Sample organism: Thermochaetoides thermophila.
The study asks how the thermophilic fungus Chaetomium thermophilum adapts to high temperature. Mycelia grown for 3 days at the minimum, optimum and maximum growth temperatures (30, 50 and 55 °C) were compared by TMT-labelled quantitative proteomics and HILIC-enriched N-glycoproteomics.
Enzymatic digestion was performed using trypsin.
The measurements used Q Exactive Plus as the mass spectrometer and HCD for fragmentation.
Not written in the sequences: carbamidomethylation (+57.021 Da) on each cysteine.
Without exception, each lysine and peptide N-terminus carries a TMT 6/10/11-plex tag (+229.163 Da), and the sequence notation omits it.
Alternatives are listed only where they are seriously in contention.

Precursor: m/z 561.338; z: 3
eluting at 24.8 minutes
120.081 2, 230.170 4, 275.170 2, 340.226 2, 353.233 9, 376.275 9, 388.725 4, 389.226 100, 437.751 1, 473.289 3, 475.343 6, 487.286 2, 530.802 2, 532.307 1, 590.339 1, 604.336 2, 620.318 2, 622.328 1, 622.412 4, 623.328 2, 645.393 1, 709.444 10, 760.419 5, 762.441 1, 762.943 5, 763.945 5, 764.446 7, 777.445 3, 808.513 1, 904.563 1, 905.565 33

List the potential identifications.
YRLDPVSFVK [0.99]

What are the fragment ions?
imm F 120.081, cleaved tag 230.170, b2^2 275.170, y1 376.275, b4^2 389.226, b5^2 437.751, y2 475.343, b6^2 487.286, b7^2 530.802, b2-17 532.307, b8^2 604.336, y3 622.412, y9^2 645.393, y4 709.444, b4-17 760.419, b4 777.445, y5 808.513, y6 905.565